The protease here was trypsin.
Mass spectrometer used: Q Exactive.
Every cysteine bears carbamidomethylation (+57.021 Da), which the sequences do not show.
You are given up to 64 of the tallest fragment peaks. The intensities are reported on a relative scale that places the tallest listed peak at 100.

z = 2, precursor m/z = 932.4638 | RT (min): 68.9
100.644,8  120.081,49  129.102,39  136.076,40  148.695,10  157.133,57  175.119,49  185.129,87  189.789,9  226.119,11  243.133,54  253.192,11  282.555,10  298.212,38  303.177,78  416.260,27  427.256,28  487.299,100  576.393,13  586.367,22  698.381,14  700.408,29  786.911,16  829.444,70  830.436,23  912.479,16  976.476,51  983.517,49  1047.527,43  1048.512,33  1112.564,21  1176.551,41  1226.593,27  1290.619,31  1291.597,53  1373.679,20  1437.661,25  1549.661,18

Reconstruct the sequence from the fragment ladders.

At charge 2+, a precursor m/z of 932.4638 gives a neutral mass of 1862.913 Da.

y series | from C-terminus | start H2O + H+ (19.018):
y1 175.119: +156.101 = R
y2 303.177: +128.058 = Q
y3 416.260: +113.083 = L/I
y4 487.299: +71.039 = A
y5 586.367: +99.068 = V
y6 700.408: +114.041 = N
y7 829.444: +129.036 = E
y8 976.476: +147.032 = M(+15.99)
y9 1047.527: +71.051 = A
y10 1176.551: +129.024 = E
y12 1437.661: +261.110 = a mass that would fit F + N
From the last y ion to the whole peptide (MH+): 426.26 = a stretch of undetermined residues

b ions in order from the N-terminus, measured from a proton (1.007):
b2 185.129: +184.122 = a mass that would fit A + L/I
b3 298.212: +113.083 = L/I
b4 427.256: +129.044 = E

Reading, N- to C-terminus: <gap 184.122>LE<gap 261.110>EAM[Oxidation]ENVALQR (unresolved stretches are given as masses). Leu and Ile weigh the same, so both are written L.

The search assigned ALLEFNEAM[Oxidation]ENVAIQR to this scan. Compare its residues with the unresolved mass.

Gap 184.122 -> AL (184.121)
Gap 261.110 -> FN (261.111)
Total: 1862.920 Da calculated, 1862.913 Da from the precursor.

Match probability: 0.99
Identified fragments: 175.12 y1 +R | 303.18 y2 +Q | 416.26 y3 +I | 487.30 y4 +A | 586.37 y5 +V | 700.41 y6 +N | 829.44 y7 +E | 976.48 y8 +M[Oxidation] | 1047.53 y9 +A | 1176.55 y10 +E | 1290.62 y11 +N | 1437.66 y12 +F | 185.13 b2 +AL | 298.21 b3 +L | 427.26 b4 +E | 1112.56 y10-CH4SO | 1373.68 y12-CH4SO | 157.13 a2 | 243.13 internal LE | 120.08 F immonium